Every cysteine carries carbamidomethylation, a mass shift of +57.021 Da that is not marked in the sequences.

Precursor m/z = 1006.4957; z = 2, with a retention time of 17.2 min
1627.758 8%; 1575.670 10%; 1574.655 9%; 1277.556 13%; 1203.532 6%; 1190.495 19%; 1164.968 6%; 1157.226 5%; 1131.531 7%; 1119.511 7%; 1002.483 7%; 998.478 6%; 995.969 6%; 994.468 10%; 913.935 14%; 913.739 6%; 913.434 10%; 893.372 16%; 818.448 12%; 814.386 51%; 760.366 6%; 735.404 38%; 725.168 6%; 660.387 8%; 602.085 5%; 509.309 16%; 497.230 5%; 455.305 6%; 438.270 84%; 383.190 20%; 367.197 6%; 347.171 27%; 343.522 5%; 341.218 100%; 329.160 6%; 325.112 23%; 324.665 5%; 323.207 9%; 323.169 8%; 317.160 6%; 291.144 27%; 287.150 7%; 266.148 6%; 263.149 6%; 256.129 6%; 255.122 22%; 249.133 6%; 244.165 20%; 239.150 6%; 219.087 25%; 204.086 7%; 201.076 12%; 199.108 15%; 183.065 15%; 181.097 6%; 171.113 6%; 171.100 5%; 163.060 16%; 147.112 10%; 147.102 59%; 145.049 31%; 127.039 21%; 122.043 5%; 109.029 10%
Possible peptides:
1. VSPTPGPSSAHGSDPEAPPPK | almost certain
PTMs: none; Chemical formula: C87H134N24O31; Calculated mass: 2010.9647 Da; Precursor mass error: +6.0 ppm; Protein match: MIR domain-containing protein (CHLRE_16g665450v5, A0A2K3CTW4); Location: 1221-1241; Species: Chlamydomonas reinhardtii; Residues the ladder does not order: V1-S2, P3-T4, P5-A10, G12-D14, P15-E16
What each peak is: 147.112 y1, 244.165 y2, 341.218 y3, 438.270 y4, 509.309 y5, 735.404 y7, 994.468 y10, 1131.531 y11, 1627.758 y17, 814.386 y17++, 913.434 y19++, 1277.556 b14, 323.207 y3-H2O, 266.148 b3-H2O, 367.197 b4-H2O, 256.129 internal TPG, 383.190 internal SPTP, 497.230 internal PGPSSA, 913.935 y19++ 13C

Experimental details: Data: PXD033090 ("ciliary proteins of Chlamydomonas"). Taxon: Chlamydomonas reinhardtii. The study asks how different transition zone proteins control the protein composition of cilia in Chlamydomonas reinhardtii. Cilia were isolated from wild type and three transition zone mutants (tctn1, cep290, nphp4) and profiled by label-free proteomics. Sample details: strain: 21gr (CC-1690, mt+); genotype: wild type; material: cilia. Protein digestion was performed with trypsin. Fragmentation: HCD; instrument: Q Exactive HF.